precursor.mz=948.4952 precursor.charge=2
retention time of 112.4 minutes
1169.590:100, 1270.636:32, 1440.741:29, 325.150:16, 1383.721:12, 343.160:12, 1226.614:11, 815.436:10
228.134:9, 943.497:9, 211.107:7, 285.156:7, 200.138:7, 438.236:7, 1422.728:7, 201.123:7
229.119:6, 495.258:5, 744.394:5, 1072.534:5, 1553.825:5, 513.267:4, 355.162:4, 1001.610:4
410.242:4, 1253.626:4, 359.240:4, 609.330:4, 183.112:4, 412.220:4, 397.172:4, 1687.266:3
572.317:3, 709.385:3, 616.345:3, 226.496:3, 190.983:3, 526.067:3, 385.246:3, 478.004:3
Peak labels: 1169.590 = y10, 1270.636 = y11, 1440.741 = y13, 325.150 = b3-18, 1383.721 = y12, 343.160 = b3, 815.436 = y7, 228.134 = internal NL, 943.497 = y8, 211.107 = b2-18, 285.156 = internal NLG, 200.138 = internal NL-28, 438.236 = b4-18, 1422.728 = y13-18, 201.123 = a2, 229.119 = b2, 495.258 = b5-18, 744.394 = y6, 1072.534 = y9, 1553.825 = y14, 513.267 = b5, 355.162 = internal PEQ, 359.240 = y3, 609.330 = b6-17, 709.385 = b7-18, 616.345 = y5, 385.246 = internal LGLT
Candidate: EVNLGLTPEQAQQEALR [0.99]
Chemical formula: C80H134N24O29
Calculated mass: 1894.9749 Da
Mass error: +0.5 ppm
Intensity explained: 86%
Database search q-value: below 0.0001
Organism: Chlorobaculum tepidum
Measured neutral mass: 1894.976 Da
Residues the ladder does not order: E1-V2, Q13-E14, A15-R17

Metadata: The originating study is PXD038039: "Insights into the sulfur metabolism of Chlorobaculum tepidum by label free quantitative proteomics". The biological source of the sample is Chlorobaculum tepidum TLS. Sample details: material: whole cell lysate; time: 40 hours post incubation. Enzyme: trypsin. For these spectra the fragmentation method was HCD.